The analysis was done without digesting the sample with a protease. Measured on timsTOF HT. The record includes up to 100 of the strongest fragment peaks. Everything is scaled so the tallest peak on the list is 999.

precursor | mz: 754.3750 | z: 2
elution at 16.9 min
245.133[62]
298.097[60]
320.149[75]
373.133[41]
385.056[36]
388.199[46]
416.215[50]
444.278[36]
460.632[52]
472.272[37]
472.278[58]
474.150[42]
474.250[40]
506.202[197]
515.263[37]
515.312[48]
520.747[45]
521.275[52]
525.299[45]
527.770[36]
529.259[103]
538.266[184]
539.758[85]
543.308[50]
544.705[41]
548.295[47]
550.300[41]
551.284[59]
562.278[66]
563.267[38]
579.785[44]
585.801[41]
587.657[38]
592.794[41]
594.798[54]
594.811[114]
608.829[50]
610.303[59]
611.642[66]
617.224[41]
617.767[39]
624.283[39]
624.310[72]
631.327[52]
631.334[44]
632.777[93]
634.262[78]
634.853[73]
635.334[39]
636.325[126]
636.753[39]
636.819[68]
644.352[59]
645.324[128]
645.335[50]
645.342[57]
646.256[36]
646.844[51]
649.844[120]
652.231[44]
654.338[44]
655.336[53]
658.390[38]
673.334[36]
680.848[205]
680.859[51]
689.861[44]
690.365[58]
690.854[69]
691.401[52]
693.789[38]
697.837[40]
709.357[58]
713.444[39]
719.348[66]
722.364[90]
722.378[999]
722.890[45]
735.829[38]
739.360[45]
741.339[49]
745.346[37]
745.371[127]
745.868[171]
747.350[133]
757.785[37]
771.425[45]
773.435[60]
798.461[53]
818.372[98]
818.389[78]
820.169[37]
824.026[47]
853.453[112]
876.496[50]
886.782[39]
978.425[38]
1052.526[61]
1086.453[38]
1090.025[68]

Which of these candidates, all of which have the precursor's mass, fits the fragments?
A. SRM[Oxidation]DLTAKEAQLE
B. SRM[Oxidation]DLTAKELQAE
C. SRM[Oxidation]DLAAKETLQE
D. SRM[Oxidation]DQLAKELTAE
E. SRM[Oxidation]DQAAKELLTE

D
For the b and y ions, the match counts are 3 for A, 3 for B, 2 for C, 11 for D and 3 for E.

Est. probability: 99%
Interpreted peaks: 320.149 is y3; 472.278 is int. KELT; 506.202 is b4; 529.259 is b9-H2O 2+; 538.266 is b9 2+; 562.278 is y5; 585.801 is b10-H2O 2+; 594.811 is b10 2+; 617.224 is b5-NH3; 624.283 is y11-NH3 2+; 634.262 is b5; 636.325 is b11-H2O 2+; 636.819 is b11-NH3 2+; 645.324 is b11 2+; 673.334 is y6-NH3; 680.848 is b12 2+; 690.365 is y6; 722.378 is precursor-CH4SO 2+; 745.371 is precursor-H2O 2+; 745.868 is precursor-NH3 2+; 747.350 is b6; 818.389 is b7